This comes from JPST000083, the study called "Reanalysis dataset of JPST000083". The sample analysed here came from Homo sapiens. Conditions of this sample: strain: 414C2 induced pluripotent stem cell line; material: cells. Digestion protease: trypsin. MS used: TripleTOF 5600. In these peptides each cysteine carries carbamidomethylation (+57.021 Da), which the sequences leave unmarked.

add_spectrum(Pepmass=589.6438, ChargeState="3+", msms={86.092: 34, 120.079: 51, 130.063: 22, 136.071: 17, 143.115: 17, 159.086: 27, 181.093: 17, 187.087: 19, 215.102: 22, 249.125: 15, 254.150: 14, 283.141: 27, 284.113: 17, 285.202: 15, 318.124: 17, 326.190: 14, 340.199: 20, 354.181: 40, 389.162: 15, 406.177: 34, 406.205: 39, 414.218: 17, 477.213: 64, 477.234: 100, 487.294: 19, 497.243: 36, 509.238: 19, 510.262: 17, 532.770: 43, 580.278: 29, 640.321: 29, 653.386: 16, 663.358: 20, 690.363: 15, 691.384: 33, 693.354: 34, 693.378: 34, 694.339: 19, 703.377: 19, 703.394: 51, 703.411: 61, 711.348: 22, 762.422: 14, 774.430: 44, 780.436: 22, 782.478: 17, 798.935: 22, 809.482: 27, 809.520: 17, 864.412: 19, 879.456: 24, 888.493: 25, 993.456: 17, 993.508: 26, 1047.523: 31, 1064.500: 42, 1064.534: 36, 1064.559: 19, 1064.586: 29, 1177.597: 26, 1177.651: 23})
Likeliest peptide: APGQPELWNALLAACR
Probability correct: 90%
Other possibilities: none in contention
Error: +9.2 ppm
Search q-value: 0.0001
Protein match: tRNA endonuclease ANKZF1 (ANKZF1, Q9H8Y5)
Residues: 488-503
Taxon: Homo sapiens
Precursor neutral mass: 1765.910 Da
Peak assignments:
| m/z | ion |
|---|---|
| 318.124 | y2-NH3 |
| 354.181 | b4 |
| 389.162 | y3-NH3 |
| 580.278 | b6 |
| 693.354 | b7 |
| 703.394 | y6 |
| 774.430 | y7 |
| 1064.500 | b10 |
| 1177.597 | b11 |